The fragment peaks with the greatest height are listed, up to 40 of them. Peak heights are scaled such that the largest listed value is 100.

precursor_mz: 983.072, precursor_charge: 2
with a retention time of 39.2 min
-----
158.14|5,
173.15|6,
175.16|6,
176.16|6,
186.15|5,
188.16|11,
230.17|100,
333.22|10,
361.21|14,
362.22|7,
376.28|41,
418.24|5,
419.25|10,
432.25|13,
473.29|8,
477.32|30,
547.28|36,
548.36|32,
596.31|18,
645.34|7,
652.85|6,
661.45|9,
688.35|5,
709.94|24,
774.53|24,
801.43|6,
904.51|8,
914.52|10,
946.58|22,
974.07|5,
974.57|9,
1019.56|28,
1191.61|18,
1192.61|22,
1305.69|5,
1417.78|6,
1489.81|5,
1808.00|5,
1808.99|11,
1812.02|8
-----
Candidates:
  [TMT6plex]-MADK[TMT6plex]DGDLIATK[TMT6plex], probability 0.99
PTMs: a TMT 6/10/11-plex tag on the N-terminus, a TMT 6/10/11-plex tag on K4 and a TMT 6/10/11-plex tag on K12; Calculated mass: 1964.1221 Da; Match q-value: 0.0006; Source protein: Calumenin (Calu, O35887); Protein positions: 162-173; Protein's organism: Mus musculus; Observed mass: 1964.129 Da; Residues whose order the peaks leave open: K4-D5, G6-D7
Fragment ions: whole tag (230.17), y1 (376.28), b3 (547.28), y3 (548.36), y2 (477.32), b5 (1019.56), y5 (774.53), y9(2+) (709.94), y7 (946.58), b7 M+1 (1192.61), b7 (1191.61), b7(2+) (596.31), b1 (361.21), b2 (432.25), a1 (333.22), y4 (661.45), prec-H2O(2+) M+1 (974.57), DK[TMT6plex] internal (473.29), DK[TMT6plex]DG internal (645.34), b9 (1417.78), b8(2+) (652.85), prec-H2O(2+) (974.07)

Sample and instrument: The specimen is from Mus musculus. Sample details: strain: C57BL/6 background; material: tibialis anterior muscle; health: mixed: healthy and Duchenne muscular dystrophy models; time: 16 weeks of age; multiplexed genotypes: wild type, mdx, mdx52 (3 mice each); fraction: IEF fraction 45. The protease used was trypsin. Peptides were fragmented with HCD and the spectra were recorded on Q Exactive.